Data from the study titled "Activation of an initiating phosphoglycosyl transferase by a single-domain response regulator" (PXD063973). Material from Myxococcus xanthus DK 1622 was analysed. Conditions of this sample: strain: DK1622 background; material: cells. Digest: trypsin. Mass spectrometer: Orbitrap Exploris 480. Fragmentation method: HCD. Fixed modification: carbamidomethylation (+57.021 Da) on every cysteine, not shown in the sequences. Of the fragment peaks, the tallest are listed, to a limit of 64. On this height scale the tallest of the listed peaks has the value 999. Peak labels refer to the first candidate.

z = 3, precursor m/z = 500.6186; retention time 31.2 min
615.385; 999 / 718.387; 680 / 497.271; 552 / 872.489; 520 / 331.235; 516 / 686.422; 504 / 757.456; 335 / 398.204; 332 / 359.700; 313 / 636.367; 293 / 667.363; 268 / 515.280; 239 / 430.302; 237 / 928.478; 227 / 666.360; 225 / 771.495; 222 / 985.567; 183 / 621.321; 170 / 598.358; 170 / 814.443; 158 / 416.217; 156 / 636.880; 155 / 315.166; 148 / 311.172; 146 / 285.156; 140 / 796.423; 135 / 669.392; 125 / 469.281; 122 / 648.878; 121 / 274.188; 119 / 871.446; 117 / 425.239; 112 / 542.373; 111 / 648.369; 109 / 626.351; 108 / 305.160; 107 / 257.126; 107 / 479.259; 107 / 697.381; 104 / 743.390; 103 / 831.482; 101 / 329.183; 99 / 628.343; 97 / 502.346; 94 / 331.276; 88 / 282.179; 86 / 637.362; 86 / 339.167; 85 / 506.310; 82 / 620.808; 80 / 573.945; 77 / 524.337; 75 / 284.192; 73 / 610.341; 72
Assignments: internal-AAN (257.126), internal-NAV (285.156), internal-VQT-18 (311.172), b3 (315.166), internal-VQT (329.183), y3 (331.235), b4-18 (398.204), b4 (416.217), y4 (430.302), b5-18 (497.271), b5 (515.280), y6-17 (598.358), y6 (615.385), y13-18^2 (648.369), y7-17 (669.392), y7 (686.422), b7 (743.390), y8 (757.456), b8-18 (796.423), b8 (814.443), y9 (872.489), y10 (985.567)
Interpretation: SVQTVLDAANAVIAK [0.99]
Elemental formula: C65H114N18O22
Monoisotopic mass: 1498.8355 Da
Mass error: -1.0 ppm
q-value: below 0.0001
From protein: DNA 3'-5' helicase (MXAN_1992, Q1DAU6)
Location: 284-298
Residues the ladder does not order: S1-Q3, N10-A11, I13-K15